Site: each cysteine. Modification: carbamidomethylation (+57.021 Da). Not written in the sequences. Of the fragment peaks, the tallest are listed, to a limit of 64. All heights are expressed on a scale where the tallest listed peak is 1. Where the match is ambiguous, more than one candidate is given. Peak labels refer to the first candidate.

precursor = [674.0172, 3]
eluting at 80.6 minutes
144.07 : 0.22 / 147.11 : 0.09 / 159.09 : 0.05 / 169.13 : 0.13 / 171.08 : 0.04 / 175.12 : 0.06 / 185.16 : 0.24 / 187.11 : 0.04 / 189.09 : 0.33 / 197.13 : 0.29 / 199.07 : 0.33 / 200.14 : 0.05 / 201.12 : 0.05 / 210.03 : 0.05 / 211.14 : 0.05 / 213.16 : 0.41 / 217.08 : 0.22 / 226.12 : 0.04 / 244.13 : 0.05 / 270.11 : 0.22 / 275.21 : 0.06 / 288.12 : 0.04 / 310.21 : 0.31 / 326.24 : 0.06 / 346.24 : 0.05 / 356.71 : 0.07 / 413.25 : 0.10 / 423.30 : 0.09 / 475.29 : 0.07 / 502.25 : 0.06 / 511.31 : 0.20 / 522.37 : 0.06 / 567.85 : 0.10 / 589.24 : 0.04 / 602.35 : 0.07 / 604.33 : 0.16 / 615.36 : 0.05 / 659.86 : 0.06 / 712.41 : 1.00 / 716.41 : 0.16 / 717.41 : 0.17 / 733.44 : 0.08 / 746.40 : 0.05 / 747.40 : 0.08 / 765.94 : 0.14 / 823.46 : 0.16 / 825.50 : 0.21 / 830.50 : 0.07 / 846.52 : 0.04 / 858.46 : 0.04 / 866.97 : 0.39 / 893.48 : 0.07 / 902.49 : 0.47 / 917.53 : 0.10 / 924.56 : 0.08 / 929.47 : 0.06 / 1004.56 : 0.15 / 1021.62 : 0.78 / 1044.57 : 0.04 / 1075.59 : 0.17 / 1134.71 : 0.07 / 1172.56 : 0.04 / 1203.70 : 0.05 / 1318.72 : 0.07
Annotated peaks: [(147.11, "y1 +K"), (275.21, "y2 +K"), (346.24, "y3 +A"), (475.29, "y4 +E"), (604.33, "y5 +E"), (717.41, "y6 +I"), (830.50, "y7 +L"), (917.53, "y8 +S"), (1004.56, "y9 +S"), (1075.59, "y10 +A"), (1203.70, "y11 +K"), (602.35, "y11^2+"), (1318.72, "y12 +D"), (659.86, "y12^2+"), (716.41, "y13^2+ +L"), (765.94, "y14^2+ +V"), (823.46, "y15^2+ +D"), (866.97, "y16^2+ +S"), (902.49, "y17^2+ +A"), (217.08, "b2 +DT"), (288.12, "b3 +A"), (589.24, "b6 +SDV"), (858.46, "y16-NH3^2+"), (893.48, "y17-H2O^2+"), (199.07, "b2-H2O"), (270.11, "b3-H2O"), (189.09, "a2"), (185.16, "VL-CO internal"), (200.14, "KA internal"), (201.12, "SL internal"), (213.16, "VL internal"), (244.13, "DK internal")]
Peptide matches: {"DTASDVLDKASSLIEEAKK": "99%"}
PTMs: none; Formula: C85H146N22O34; Explained intensity: 51%; Protein match: Talin-1 (TLN1, Q9Y490); Organism: Homo sapiens; Measured neutral mass: 2019.030 Da; Stretches of unproven order: D1-T2

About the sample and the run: Organism: Homo sapiens. Recorded for this sample: material: lung tissue; clinical group: lung adenocarcinoma tumor; method: nanoLC-MS/MS, Q Exactive Plus, data-dependent, label-free. For these spectra the fragmentation method was HCD.